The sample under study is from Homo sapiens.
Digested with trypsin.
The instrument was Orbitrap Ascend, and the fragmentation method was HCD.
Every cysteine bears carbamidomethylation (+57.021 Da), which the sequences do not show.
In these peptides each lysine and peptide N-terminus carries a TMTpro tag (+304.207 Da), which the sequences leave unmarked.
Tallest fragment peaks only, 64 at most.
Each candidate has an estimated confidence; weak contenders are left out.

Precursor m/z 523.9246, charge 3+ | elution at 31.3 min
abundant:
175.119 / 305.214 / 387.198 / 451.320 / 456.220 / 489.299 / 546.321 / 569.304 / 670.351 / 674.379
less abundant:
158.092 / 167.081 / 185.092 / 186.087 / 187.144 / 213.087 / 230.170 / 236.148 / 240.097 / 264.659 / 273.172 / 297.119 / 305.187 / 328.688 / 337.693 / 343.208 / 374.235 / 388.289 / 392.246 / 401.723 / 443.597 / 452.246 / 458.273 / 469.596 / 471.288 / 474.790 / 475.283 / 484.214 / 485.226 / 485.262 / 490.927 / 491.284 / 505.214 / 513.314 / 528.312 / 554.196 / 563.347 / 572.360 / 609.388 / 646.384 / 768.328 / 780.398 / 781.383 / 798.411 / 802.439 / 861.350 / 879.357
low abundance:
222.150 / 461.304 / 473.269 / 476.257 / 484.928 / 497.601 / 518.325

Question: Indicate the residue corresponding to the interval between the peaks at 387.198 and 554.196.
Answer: Peak-to-peak difference 166.998; matches serine (S) with phosphorylation, residue mass 166.998.

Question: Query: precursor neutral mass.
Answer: 1568.752 Da; that is (m/z − 1.00728) times 3.

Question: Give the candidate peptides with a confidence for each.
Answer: PSGQQTLS(+79.97)PDR
Confidence: 99%

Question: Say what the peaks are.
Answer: {"y1": 175.12, "y3": 387.20, "y4": 554.20, "y6": 768.33, "b2": 489.30, "b3": 546.32, "b4": 674.38, "b5": 802.44, "y1-NH3": 158.09, "y4-H3PO4": 456.22, "y5-H3PO4": 569.30, "y6-H3PO4": 670.35, "y7-H3PO4": 798.41, "y7-NH3": 879.36, "b2-H2O": 471.29, "b3-H2O": 528.31, "a2": 461.30, "a3": 518.33, "a4": 646.38, "PD-CO internal": 185.09, "GQ internal": 186.09, "PD internal": 213.09, "intact tag": 305.21}

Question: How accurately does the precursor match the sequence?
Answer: Calc. m/z 523.9246, error 0.0 ppm.

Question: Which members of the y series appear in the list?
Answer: y1, y3, y4 and y6.

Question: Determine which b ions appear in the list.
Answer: b2, b3, b4 and b5.